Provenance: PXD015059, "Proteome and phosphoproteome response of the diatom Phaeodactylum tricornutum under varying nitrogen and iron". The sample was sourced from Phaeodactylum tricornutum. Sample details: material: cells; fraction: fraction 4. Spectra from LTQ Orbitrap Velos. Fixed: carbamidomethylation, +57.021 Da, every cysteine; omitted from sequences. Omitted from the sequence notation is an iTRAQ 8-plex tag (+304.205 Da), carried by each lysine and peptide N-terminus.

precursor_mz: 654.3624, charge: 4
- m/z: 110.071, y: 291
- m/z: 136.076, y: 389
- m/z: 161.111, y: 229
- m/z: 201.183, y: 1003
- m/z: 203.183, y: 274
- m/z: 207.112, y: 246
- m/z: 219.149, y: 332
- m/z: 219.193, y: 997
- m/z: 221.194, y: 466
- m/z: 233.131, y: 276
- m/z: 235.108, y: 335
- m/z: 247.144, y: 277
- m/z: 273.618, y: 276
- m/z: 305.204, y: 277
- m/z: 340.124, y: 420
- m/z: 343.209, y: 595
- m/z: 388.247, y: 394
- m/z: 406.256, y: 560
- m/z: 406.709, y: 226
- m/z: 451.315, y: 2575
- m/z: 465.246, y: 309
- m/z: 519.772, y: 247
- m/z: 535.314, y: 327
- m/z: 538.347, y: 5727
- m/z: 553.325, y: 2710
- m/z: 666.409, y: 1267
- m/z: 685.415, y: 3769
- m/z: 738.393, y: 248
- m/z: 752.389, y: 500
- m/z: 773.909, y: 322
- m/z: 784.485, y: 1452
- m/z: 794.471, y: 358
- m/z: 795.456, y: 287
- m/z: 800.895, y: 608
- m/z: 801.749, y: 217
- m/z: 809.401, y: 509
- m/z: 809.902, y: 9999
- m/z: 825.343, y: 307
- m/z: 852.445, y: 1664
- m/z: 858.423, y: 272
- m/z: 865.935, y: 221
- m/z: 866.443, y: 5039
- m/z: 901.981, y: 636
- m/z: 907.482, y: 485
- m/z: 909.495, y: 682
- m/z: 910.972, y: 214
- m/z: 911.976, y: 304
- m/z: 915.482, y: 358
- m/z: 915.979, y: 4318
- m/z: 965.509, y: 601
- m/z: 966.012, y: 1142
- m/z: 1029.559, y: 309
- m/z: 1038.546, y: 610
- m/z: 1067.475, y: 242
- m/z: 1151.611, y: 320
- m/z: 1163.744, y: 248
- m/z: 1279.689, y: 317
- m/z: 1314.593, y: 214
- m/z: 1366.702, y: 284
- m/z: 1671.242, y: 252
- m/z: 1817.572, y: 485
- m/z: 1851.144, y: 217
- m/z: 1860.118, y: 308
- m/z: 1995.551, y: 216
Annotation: y(1) at 451.32 | y(2) at 538.35 | y(3) at 685.42 | y(3)^2+ at 343.21 | y(4) at 784.49 | y(13)^2+ at 910.97 | b(1) at 406.26 | b(2) at 553.33 | b(3) at 666.41 | b(4) at 794.47 | b(5) at 909.50 | b(6) at 1038.55 | b(7) at 1151.61 | b(8) at 1279.69 | b(9) at 1366.70 | b(10)^2+ at 752.39 | b(11)^2+ at 809.90 | b(12)^2+ at 866.44 | b(13)^2+ at 915.98 | b(14)^2+ at 965.51 | y(13)-H2O^2+ at 901.98 | y(14)-H2O^2+ at 966.01 | b(2)-H2O at 535.31 | b(11)-H2O^2+ at 800.90 | int FS-CO at 207.11 | int VF-CO at 219.15 | int FS at 235.11 | int VF at 247.14 | int SHD at 340.12 | int HDIV at 465.25 | immonium H at 110.07
Top hit: TFIQDEIQSHDIVVFSK - high, 99%
Calculated mass: 2613.4264 Da | Backbone bonds with an ion: 16 of 16 | Precursor neutral mass: 2613.420 Da | Stretches of unproven order: none